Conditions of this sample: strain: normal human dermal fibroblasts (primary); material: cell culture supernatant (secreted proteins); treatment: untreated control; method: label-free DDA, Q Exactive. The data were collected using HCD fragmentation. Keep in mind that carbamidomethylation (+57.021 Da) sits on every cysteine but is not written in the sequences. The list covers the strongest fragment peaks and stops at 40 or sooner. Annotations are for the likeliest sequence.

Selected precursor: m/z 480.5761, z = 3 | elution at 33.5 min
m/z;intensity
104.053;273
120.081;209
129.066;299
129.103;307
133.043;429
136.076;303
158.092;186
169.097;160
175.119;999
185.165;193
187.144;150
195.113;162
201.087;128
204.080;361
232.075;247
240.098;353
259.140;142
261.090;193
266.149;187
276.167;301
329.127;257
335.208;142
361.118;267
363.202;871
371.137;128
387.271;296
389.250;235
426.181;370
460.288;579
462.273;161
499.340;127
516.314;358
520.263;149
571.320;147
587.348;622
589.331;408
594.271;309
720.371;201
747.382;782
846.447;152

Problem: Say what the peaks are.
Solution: 175.119 = y1; 387.271 = y3; 516.314 = y4; 587.348 = y5; 747.382 = y6; 846.447 = y7; 232.075 = b2; 329.127 = b3; 426.181 = b4; 594.271 = b6; 158.092 = y1-NH3; 133.043 = a1; 204.080 = a2; 169.097 = internal AP; 195.113 = internal PP; 201.087 = internal AE; 266.149 = internal APP; 361.118 = internal CAE; 363.202 = internal APPP; 462.273 = internal PPPAV

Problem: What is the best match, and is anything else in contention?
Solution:
  CAPPPAVCAELVR [high]

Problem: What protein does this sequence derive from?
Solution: Insulin-like growth factor-binding protein 3 (IGFBP3, P17936), residues 51 to 63.

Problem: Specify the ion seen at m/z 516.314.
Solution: What appears at m/z 516.314 is y4, namely the last 4 residues (ELVR), charge 1+.

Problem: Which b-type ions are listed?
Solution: b2, b3, b4 and b6.

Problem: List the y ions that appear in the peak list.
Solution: y1, y3, y4, y5, y6 and y7.